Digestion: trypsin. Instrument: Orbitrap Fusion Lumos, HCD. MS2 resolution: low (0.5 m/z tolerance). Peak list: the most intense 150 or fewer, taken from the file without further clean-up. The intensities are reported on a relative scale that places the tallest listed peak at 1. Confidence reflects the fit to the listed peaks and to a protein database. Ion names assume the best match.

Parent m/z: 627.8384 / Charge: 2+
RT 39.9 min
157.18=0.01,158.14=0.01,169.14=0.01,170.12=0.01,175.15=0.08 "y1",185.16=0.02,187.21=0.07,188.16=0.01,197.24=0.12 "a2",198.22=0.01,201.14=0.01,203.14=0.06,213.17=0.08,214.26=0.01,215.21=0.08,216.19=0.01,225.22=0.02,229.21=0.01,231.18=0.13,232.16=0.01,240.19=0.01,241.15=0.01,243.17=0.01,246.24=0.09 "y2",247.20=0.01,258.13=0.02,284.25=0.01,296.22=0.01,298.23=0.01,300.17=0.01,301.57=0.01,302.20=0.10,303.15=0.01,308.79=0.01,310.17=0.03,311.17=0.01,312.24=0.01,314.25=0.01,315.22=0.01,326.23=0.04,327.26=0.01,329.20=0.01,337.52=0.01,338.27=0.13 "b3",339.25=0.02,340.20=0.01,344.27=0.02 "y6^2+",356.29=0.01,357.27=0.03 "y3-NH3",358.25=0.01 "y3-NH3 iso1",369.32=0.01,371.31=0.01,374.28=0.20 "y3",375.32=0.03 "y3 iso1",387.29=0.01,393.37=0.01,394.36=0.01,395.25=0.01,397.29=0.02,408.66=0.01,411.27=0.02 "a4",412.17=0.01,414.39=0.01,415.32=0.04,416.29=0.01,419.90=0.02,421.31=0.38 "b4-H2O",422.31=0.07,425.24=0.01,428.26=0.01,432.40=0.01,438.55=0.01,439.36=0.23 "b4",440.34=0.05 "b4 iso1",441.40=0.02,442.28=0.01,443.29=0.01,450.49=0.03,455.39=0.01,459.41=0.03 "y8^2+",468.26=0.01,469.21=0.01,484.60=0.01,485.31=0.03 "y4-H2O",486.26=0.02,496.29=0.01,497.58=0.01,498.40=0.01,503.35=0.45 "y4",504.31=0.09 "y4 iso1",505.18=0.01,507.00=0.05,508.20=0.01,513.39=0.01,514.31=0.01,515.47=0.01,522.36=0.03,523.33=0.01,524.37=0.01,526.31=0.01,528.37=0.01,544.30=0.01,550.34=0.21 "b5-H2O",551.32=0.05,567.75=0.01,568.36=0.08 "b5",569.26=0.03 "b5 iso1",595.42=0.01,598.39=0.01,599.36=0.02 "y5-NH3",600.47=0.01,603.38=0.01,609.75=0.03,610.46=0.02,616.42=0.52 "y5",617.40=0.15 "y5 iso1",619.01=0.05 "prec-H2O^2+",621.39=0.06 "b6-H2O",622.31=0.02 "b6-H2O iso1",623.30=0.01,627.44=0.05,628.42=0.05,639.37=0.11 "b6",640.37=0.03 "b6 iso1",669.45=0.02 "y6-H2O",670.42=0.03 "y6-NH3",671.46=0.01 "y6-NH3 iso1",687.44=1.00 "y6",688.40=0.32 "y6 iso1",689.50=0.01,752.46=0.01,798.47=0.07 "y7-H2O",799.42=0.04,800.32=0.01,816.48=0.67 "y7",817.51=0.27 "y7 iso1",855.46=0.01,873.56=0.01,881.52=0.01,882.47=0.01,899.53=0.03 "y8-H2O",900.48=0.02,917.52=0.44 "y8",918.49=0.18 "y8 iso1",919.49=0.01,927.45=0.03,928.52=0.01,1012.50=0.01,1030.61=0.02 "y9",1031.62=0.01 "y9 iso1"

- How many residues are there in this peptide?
  Length: 11 residues.

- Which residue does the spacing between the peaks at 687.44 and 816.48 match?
  Gap of 129.04 observed, consistent with residue mass 129.04 for glutamate (E).

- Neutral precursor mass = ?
  Result 1253.662 Da; calc: (m/z − 1.00728) × 2.

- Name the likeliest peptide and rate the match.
  1. (pyro)-QILTEALEQAR (prob. 99%)

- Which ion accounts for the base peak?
  m/z 687.44 is assigned as y6, that is, the last 6 residues (ALEQAR), charge 1+.

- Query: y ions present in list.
  y1, y2, y3, y4, y5, y6, y7, y8 and y9.